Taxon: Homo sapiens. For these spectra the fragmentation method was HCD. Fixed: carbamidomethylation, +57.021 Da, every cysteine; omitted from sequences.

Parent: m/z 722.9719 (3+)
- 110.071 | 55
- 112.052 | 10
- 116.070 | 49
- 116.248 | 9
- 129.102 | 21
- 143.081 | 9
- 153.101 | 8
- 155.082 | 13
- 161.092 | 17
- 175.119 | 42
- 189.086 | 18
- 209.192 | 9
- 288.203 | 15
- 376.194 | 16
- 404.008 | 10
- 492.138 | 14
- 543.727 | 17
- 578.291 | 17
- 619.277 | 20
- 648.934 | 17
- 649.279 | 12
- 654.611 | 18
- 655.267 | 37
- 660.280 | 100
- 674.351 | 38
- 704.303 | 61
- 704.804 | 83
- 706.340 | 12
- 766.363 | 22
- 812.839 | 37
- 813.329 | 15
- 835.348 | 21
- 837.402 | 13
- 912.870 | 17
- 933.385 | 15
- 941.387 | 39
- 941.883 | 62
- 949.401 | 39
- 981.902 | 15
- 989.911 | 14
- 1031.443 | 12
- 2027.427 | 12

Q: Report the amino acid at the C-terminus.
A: R, that is, arginine.

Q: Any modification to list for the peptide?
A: No, none.

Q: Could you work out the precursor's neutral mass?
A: Neutral mass: 2165.894 Da; formula: (m/z − 1.00728) × 3.

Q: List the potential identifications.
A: {"STPGSNSEPSHHNSEGADNSR": "near certain, 99%"}

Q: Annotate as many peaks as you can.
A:
  660.280 y19+++
  704.804 y13++ isotope
  941.883 y18++ isotope
  704.303 y13++
  110.071 H immonium
  175.119 y1
  949.401 y9
  941.387 y18++
  835.348 y8
  619.277 y6
  189.086 b2
  161.092 a2
  912.870 y17++
  543.727 y10++
  376.194 y3
  989.911 y19++
  1031.443 y20-H2O++